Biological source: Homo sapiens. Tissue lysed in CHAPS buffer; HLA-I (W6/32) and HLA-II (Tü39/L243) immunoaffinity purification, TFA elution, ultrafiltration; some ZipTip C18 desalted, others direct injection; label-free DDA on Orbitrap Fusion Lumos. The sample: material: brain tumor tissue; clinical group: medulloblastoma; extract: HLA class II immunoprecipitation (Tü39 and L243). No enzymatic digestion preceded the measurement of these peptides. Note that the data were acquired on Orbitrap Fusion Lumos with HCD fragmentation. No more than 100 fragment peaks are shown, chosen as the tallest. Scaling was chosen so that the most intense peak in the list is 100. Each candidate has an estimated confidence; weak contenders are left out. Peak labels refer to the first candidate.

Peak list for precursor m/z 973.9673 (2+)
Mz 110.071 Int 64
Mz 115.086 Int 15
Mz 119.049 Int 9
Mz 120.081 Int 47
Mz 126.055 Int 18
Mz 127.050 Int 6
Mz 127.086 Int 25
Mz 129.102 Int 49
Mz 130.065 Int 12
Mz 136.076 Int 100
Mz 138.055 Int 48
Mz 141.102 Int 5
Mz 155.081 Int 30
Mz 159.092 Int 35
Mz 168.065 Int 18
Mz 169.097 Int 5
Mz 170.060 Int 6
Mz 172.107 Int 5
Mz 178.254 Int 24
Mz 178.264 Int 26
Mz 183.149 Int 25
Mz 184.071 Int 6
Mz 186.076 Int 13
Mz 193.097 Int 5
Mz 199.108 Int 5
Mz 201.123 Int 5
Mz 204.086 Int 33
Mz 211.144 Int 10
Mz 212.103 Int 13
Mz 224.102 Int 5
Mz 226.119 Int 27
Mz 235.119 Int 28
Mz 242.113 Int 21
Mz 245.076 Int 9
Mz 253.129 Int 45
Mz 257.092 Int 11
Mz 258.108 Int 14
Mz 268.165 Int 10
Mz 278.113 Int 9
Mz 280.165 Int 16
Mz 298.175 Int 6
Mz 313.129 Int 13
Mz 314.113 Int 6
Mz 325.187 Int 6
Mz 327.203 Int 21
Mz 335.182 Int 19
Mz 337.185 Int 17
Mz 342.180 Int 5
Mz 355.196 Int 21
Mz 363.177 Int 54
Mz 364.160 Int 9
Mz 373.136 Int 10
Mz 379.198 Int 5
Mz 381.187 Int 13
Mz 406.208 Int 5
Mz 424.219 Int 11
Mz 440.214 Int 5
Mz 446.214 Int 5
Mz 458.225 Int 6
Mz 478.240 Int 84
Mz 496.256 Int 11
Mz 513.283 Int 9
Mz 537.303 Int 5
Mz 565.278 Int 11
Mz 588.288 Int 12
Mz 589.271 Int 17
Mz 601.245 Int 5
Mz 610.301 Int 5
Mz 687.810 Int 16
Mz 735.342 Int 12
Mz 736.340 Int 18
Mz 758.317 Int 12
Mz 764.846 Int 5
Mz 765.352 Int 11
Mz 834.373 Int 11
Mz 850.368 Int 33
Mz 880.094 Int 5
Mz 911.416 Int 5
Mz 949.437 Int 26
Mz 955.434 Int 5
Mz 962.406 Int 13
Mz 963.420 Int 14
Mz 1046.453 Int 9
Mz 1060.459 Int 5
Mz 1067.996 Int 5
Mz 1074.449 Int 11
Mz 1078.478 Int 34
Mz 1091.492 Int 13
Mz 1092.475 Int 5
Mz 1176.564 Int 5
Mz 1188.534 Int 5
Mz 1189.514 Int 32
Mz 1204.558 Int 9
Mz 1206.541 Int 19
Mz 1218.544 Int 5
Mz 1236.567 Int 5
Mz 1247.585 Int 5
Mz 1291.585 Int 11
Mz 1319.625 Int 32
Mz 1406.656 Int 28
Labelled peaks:
y2 +HP	253.13
y3 +Q	381.19
y4 +P	478.24
y6 +EQ	735.34
y7 +D	850.37
y8 +V	949.44
y9 +E	1078.48
y10 +Q	1206.54
y11 +L	1319.63
y12 +S	1406.66
y2-H2O	235.12
y3-H2O	363.18
y3-NH3	364.16
y5-NH3	589.27
y10-H2O	1188.53
y10-NH3	1189.51
b3-H2O	313.13
b6-H2O	610.30
internal SGP-H2O	224.10
internal SGP	242.11
internal GPL	268.17
internal PLS-H2O	280.17
internal PLS	298.18
internal SGPL	355.20
internal DEQ	373.14
internal SLQE	458.23
immonium H	110.07
immonium W	159.09
ID: WSGPLSLQEVDEQPQHP
Probability correct: 0.99
Other possibilities: none found
Chemical formula: C86H127N23O29; Theoretical neutral mass: 1945.9170 Da; Precursor mass error: +1.6 ppm; Intensity explained: 41%; Bonds covered: 10 of 16; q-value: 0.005; Protein: Phosphatidylethanolamine-binding protein 1 (PEBP1, P30086); Position in protein: 8-24; Taxon: Homo sapiens; Order not shown by the fragments: W1-L5, E12-Q13, H16-P17